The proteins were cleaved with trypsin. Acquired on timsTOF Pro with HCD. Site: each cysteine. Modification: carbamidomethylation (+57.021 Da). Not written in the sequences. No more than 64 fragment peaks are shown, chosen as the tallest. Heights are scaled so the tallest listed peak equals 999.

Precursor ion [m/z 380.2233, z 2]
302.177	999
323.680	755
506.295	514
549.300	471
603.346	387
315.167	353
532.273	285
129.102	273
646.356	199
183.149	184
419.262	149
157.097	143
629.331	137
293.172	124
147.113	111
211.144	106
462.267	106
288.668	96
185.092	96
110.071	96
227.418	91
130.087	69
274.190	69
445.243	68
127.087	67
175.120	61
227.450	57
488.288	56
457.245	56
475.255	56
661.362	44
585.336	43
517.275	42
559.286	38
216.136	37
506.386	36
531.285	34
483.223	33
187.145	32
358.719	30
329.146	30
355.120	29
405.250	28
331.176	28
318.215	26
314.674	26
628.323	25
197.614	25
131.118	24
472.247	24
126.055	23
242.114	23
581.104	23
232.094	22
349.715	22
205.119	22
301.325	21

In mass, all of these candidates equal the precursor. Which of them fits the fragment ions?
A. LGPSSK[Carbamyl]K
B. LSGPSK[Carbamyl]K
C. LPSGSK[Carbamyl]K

Candidate C: LPSGSK[Carbamyl]K. Ion matches (b and y): 5 for A, 5 for B and 8 for C.

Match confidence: fairly confident, 90%
Ions assigned: 129.102 y1-H2O | 130.087 y1-NH3 | 147.113 y1 | 157.097 internal PS-CO | 183.149 a2 | 185.092 internal PS | 211.144 b2 | 232.094 internal SGS | 242.114 internal PSG | 314.674 y6-H2O++ | 315.167 y6-NH3++ | 318.215 y2 | 323.680 y6++ | 329.146 internal PSGS | 405.250 y3 | 445.243 y4-NH3 | 462.267 y4 | 531.285 y5-H2O | 532.273 y5-NH3 | 549.300 y5 | 629.331 y6-NH3 | 646.356 y6